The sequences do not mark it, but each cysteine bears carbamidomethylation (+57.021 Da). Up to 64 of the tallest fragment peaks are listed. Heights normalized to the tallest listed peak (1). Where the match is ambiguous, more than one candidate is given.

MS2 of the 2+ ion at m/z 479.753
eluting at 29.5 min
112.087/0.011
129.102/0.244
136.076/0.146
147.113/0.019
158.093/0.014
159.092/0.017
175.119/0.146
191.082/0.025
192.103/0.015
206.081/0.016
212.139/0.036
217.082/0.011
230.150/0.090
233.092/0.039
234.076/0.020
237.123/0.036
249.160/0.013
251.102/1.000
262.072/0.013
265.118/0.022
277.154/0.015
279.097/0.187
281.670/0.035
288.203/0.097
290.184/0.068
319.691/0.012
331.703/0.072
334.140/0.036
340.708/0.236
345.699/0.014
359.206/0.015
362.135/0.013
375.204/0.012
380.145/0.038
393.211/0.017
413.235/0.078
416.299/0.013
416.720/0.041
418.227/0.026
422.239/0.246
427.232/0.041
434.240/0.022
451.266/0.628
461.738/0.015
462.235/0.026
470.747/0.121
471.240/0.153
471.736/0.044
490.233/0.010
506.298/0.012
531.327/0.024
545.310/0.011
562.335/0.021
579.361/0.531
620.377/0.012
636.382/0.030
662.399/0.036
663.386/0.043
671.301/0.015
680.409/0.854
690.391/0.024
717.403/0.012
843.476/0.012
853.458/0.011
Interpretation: DYTKYLR
Confidence: very high
Molecular formula: C44H67N11O13
Theoretical neutral mass: 957.4920 Da
Intensity explained: 86%
Cleavages seen: 6 of 6
Residues the ladder does not order: none
Marked peaks: 112.087 -> imm R-NH3 | 136.076 -> imm Y | 158.093 -> y1-NH3 | 175.119 -> y1 | 212.139 -> int. TK-H2O | 230.150 -> int. TK | 237.123 -> int. YT-CO | 249.160 -> int. YL-CO | 251.102 -> a2 | 265.118 -> int. YT | 277.154 -> int. YL | 279.097 -> b2 | 281.670 -> y4-NH3^2 | 288.203 -> y2 | 290.184 -> y4^2 | 331.703 -> y5-H2O^2 | 340.708 -> y5^2 | 362.135 -> b3-H2O | 375.204 -> int. YTK-H2O | 380.145 -> b3 | 393.211 -> int. YTK | 413.235 -> y6-H2O^2 | 422.239 -> y6^2 | 434.240 -> y3-NH3 | 451.266 -> y3 | 470.747 -> precursor-H2O^2 | 471.240 -> precursor-NH3^2 | 490.233 -> b4-H2O | 506.298 -> int. TKYL | 562.335 -> y4-NH3 | 579.361 -> y4 | 662.399 -> y5-H2O | 663.386 -> y5-NH3 | 671.301 -> b5 | 680.409 -> y5 | 843.476 -> y6

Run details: The sample: run type: standard. Fragmentation used: HCD. The peptides are synthetic standards.